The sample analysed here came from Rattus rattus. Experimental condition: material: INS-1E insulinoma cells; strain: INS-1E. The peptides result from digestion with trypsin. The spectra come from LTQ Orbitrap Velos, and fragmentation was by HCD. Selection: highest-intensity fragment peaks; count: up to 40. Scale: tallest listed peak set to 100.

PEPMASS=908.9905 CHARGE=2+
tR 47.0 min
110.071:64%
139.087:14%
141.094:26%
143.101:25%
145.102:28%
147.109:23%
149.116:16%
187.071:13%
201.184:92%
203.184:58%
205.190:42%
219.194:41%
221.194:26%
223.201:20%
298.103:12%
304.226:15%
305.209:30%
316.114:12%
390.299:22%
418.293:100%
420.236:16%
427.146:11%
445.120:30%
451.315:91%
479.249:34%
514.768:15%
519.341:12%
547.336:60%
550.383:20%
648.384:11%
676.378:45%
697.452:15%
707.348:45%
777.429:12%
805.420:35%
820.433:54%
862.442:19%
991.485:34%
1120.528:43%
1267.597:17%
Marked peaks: y1+ (451.315), y2+ (550.383), y3+ (697.452), b1+ (418.293), b2+ (547.336), b3+ (676.378), b4+ (805.420), b5+ (862.442), b6+ (991.485), b7+ (1120.528), b8+ (1267.597), a1+ (390.299), a2+ (519.341), a3+ (648.384), a4+ (777.429), internal EG (187.071), internal EEG-H2O (298.103), internal EEG (316.114), intact tag (305.209)
Best hit: [iTRAQ8plex]-LEEEGEEFVK[iTRAQ8plex], 99%
Chemical formula: C67[13C]14H129N17[15N]2O27
Mass error: -2.8 ppm
Matched intensity: 46%
Cleavages seen: 9 of 9
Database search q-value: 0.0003
Measured neutral mass: 1815.966 Da
Order not fixed by the main ion series: none